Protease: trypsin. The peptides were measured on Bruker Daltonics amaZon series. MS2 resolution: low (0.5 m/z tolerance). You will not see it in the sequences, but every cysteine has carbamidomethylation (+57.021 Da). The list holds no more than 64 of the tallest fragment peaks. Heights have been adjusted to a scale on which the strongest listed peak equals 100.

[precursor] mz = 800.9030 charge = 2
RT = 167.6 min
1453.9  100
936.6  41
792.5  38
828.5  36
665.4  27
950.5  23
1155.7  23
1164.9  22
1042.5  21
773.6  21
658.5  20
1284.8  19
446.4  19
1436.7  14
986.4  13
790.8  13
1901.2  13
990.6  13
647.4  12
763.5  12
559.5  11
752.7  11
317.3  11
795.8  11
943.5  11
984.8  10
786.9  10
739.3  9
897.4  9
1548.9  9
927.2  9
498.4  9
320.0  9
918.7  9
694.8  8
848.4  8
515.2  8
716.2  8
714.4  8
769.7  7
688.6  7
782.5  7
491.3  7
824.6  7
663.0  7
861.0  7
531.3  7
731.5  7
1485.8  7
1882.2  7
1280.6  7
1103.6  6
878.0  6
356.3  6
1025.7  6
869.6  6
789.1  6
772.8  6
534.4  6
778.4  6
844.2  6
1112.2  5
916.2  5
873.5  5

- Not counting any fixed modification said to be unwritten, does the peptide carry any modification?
  No, none to report.

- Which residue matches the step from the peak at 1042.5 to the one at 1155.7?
  Observed 113.2, residue mass 113.1, matched to leucine or isoleucine (L/I).

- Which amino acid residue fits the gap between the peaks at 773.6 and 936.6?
  The gap is 163.0, which matches tyrosine (Y), residue mass 163.1.

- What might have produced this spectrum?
  SSYVDIYDVLEGIK (99%)

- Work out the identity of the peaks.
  [(317.3, "y3"), (446.4, "y4"), (559.5, "y5"), (658.5, "y6"), (773.6, "y7"), (936.6, "y8"), (1164.9, "y10"), (665.4, "b6"), (828.5, "b7"), (943.5, "b8"), (1042.5, "b9"), (1155.7, "b10"), (1284.8, "b11"), (918.7, "y8-H2O"), (534.4, "b5-H2O"), (647.4, "b6-H2O"), (1025.7, "b9-NH3")]